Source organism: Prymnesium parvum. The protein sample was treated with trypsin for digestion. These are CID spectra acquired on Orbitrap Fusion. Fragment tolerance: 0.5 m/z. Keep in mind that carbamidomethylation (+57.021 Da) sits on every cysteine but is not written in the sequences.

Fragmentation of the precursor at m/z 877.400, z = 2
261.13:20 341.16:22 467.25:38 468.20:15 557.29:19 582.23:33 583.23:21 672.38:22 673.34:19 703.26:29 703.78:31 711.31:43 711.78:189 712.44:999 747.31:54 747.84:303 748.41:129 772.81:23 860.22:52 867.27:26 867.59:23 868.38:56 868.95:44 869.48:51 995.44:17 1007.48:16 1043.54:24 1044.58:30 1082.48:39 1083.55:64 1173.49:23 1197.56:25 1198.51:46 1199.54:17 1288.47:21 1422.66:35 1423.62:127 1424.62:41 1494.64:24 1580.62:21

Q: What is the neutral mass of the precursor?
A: M = (m/z − 1.00728) × 2 = 1752.785 Da.

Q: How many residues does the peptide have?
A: Residue count: 15.

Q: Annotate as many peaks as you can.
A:
y3 +YER: 467.25
y4 +D: 582.23
y5 +E: 711.31
y7 +GV: 867.27
y8 +Q: 995.44
y9 +S: 1082.48
y10 +D: 1197.56
y12++ +PQ: 711.78
y13++ +A: 747.31
b2 +LF: 261.13
b5 +APQ: 557.29
b6 +D: 672.38
b10: 1043.54
prec-H2O++: 868.38
y3 13C: 468.20

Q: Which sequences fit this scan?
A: LFAPQDSQGVEDYER, probability 0.99

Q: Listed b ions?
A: b2, b5, b6 and b10.

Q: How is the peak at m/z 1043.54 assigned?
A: m/z 1043.54 is assigned as b10, that is, the first 10 residues (LFAPQDSQGV), charge 1+.

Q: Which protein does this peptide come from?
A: SSD domain-containing protein (AB1Y20_009680, A0AB34K6L1), residues 66 to 80.